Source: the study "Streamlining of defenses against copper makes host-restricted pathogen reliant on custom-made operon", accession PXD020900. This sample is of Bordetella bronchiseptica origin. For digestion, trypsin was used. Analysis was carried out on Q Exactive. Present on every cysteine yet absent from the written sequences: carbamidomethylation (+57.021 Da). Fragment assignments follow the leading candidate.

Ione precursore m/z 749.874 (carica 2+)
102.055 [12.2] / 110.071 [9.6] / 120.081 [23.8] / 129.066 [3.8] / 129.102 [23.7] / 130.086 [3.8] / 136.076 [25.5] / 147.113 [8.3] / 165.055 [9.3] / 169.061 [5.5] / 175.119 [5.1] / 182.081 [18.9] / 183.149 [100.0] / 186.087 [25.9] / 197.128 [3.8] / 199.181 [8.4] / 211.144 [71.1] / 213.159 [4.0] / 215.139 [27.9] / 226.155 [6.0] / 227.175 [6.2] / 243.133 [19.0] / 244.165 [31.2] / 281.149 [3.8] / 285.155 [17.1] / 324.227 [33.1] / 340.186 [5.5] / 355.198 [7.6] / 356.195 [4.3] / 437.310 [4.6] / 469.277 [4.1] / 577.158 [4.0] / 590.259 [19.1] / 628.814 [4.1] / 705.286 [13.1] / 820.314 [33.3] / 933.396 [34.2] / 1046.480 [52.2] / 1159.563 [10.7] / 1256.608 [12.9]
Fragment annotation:
102.055,imm E
129.102,y1-H2O
130.086,y1-NH3
147.113,y1
215.139,a2
226.155,y2-H2O
243.133,b2
244.165,y2
324.227,internal PIL
340.186,b3
355.198,y3-H2O
437.310,internal PILI
590.259,y5
628.814,y11^2
705.286,y6
820.314,y7
933.396,y8
1046.480,y9
1159.563,y10
1256.608,y11
Best candidate: LEPILIDDGCEPK
How sure: 0.99
Not ruled out: nothing close
Bonds covered: 9 of 12; Observed mass: 1497.733 Da; Order taken from the database: L1-E2, G9-E11